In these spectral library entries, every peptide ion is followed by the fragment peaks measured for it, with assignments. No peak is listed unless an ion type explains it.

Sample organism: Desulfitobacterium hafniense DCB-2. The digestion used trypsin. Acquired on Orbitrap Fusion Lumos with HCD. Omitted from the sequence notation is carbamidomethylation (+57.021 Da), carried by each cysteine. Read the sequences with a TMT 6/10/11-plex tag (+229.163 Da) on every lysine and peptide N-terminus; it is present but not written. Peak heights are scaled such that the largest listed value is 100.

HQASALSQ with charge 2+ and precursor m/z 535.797
101.07 8 immonium Q
110.07 7 immonium H
147.08 65 y1+
173.13 7 LS-CO internal
201.12 6 LS internal
216.10 9 y2-H2O+
217.08 31 y2-NH3+
230.17 35 whole tag
234.11 60 y2+
318.18 100 b4-H2O++
327.18 47 b4++
339.24 13 a1+
353.70 27 b5-H2O++
362.70 22 b5++
367.23 56 b1+
495.29 42 b2+
538.33 6 a3+
566.33 34 b3+
625.37 9 a4+
635.35 22 b4-H2O+
653.36 68 b4+
696.40 35 a5+
706.39 23 b5-H2O+
724.40 100 b5+
809.49 21 a6+
837.48 26 b6+
906.50 11 b7-H2O+
P(correct): 99%

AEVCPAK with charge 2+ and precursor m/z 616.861
102.06 5 immonium E
230.17 100 whole tag
273.21 18 a1+
301.21 21 b1+
376.28 37 y1+
402.26 17 a2+
430.25 48 b2+
447.32 6 y2+
501.33 11 a3+
529.32 19 b3+
544.37 48 y3+
661.36 21 a4+
689.35 26 b4+
704.40 23 y4+
803.47 6 y5+
932.51 8 y6+
P(correct): 99%

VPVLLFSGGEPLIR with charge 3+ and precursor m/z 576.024
120.08 87 immonium F
175.12 20 y1+
183.15 5 PL-CO internal
187.07 5 GE internal
197.13 5 PV internal
211.15 7 PL internal
230.17 37 whole tag
271.18 6 y2-NH3+
301.25 15 a1+
329.24 56 b1+
426.29 6 b2+
481.32 11 y4-NH3+
497.37 10 a3+
498.34 45 y4+
525.36 59 b3+
610.45 13 a4+
638.45 100 b4+
684.41 9 y6+
723.54 6 a5+
741.43 39 y7+
751.53 49 b5+
828.46 58 y8+
975.53 31 y9+
1088.61 6 y10+
P(correct): 99%

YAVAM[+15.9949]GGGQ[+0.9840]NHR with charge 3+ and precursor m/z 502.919
110.07 26 immonium H
136.08 7 immonium Y
175.12 34 y1+
230.17 17 whole tag
295.15 6 y2-NH3+
306.65 5 y5++
312.18 13 y2+
335.16 6 y6++
363.67 5 y7++
365.24 7 a1+
393.24 29 b1+
409.20 6 y3-NH3+
426.22 18 y3+
436.28 12 a2+
464.27 100 b2+
481.59 5 p-CH4SO+++
535.35 16 a3+
555.27 6 y4+
563.34 98 b3+
606.39 5 a4+
612.29 17 y5+
634.38 77 b4+
669.31 23 y6+
709.31 9 y7-NH3+
726.33 70 y7+
809.37 13 y8-CH4SO+
880.41 9 y9-CH4SO+
P(correct): 99%

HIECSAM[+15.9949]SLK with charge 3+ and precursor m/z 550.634
110.07 24 immonium H
133.04 12 immonium C(cam)
230.17 97 whole tag
305.18 33 b3++
339.24 10 a1+
367.23 74 b1+
376.28 100 y1+
385.20 21 b4++
419.71 20 b5-H2O++
428.72 10 b5++
452.32 10 a2+
480.32 47 b2+
489.36 54 y2+
558.38 11 y3-H2O+
576.40 68 y3+
609.36 58 b3+
659.43 35 y4-CH4SO+
723.44 10 y4+
730.47 12 y5-CH4SO+
769.39 11 b4+
828.43 9 a5+
838.41 11 b5-H2O+
856.42 14 b5+
927.46 11 b6+
P(correct): 99%

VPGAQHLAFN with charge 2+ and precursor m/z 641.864
101.07 2 immonium Q
110.07 70 immonium H
120.08 6 immonium F
133.06 3 y1+
223.16 4 HL-CO internal
226.12 3 PGA internal
230.17 20 whole tag
251.15 6 HL internal
280.13 4 y2+
301.25 14 a1+
329.24 31 b1+
354.18 9 PGAQ internal
401.73 2 b6-NH3++
410.24 35 b6++
466.78 7 b7++
483.32 10 b3+
491.24 4 PGAQH internal
502.30 5 b8++
526.36 6 a4+
554.35 25 b4+
604.32 3 PGAQHL internal
654.42 11 a5+
682.41 100 b5+
791.48 2 a6+
819.47 7 b6+
P(correct): 99%